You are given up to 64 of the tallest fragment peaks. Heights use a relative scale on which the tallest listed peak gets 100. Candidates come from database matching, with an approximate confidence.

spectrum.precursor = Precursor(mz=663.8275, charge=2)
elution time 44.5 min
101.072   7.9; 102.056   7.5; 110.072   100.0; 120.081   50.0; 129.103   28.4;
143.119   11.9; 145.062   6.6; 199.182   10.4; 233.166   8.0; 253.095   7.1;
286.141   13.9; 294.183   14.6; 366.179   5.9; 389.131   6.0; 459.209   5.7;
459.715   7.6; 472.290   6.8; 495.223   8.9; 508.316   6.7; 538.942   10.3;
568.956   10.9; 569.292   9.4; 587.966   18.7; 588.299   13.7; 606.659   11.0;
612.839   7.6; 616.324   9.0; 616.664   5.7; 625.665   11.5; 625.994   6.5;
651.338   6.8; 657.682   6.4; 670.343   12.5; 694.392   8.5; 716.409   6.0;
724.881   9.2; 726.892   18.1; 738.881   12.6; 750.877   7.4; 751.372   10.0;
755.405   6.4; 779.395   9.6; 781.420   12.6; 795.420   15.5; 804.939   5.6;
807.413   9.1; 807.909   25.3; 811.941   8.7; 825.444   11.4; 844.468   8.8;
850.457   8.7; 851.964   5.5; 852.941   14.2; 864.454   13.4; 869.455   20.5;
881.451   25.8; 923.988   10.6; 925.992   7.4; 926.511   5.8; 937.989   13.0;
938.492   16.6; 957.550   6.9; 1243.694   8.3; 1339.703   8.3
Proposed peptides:
  GSEDIMWTIKF, probability 90%
Chemical formula: C61H91N13O18S | Calculated monoisotopic mass: 1325.6326 Da | Share of listed intensity explained: 14% | Bonds covered: 6 of 10 | Stretches of unproven order: G1-S2, E3-D4, T8-I9, K10-F11
Labelled peaks:
- immonium E, 102.06
- immonium F, 120.08
- b2, 145.06
- y2, 294.18
- b4, 389.13
- y4, 508.32
- y5, 694.39
- y6, 825.44

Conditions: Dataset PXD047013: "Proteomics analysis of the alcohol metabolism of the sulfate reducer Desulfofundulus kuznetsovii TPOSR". The sample under study is from Desulfofundulus sp. TPOSR. Conditions of this sample: strain: TPOSR (DSM 110707); genome: GCF_011393055.1; material: cells; treatment: lactate (20 mM) as electron donor; time: mid-exponential phase. The protease used was trypsin. Acquisition: HCD on Orbitrap Exploris 480.